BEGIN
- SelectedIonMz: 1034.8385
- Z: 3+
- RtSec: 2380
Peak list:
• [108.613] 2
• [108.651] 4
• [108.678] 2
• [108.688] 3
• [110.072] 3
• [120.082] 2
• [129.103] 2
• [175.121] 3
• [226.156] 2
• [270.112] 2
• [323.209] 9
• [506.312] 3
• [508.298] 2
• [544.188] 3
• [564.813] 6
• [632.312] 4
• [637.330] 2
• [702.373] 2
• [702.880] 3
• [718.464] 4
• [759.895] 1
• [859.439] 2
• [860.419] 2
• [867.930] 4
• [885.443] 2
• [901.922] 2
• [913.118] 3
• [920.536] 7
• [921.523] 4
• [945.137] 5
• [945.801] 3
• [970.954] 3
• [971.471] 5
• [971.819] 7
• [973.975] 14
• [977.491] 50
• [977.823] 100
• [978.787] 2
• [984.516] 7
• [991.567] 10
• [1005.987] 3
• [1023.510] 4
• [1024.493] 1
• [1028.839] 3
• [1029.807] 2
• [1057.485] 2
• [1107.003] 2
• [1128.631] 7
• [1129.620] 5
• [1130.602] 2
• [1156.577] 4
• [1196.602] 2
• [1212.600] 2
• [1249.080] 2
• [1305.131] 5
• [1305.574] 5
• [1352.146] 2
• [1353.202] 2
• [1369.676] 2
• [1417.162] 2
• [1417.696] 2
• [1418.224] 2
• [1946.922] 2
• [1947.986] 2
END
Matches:
- GDPPKGQETFVPDSEDFQHASDLVAFIR	90%
Theoretical neutral mass: 3101.4730 Da; Precursor error: +6.6 ppm; Backbone bonds with an ion: 13 of 27; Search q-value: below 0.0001
Fragment annotation:
- y26+++ isotope, 977.82
- y26+++, 977.49
- y17++, 973.98
- y9, 991.57
- int. PPK, 323.21
- y8, 920.54
- y10, 1128.63
- y10++, 564.81
- y25+++, 945.14
- y15++, 867.93
- y6, 718.46
- y18++, 1023.51
- b11, 1156.58
- y1, 175.12
- y12++ isotope, 702.88
- imm. H, 110.07
- y4, 506.31
- precursor-H2O+++, 1028.84
- imm. F, 120.08
- b10, 1057.49
- y12++, 702.37
- y17, 1946.92
- b3, 270.11
- y13++, 759.90

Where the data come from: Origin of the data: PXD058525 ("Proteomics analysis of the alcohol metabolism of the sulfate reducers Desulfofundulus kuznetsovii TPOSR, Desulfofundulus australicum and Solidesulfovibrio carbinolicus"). Sample details: material: cells; genotype: wild type; treatment: electron donor: methanol; dose: 20 mM; medium: sulfate basal medium with cobalt and vitamin B12; time: mid-exponential phase. Protease for the digest: trypsin. Fragment spectra were generated by HCD and measured on Orbitrap Exploris 480.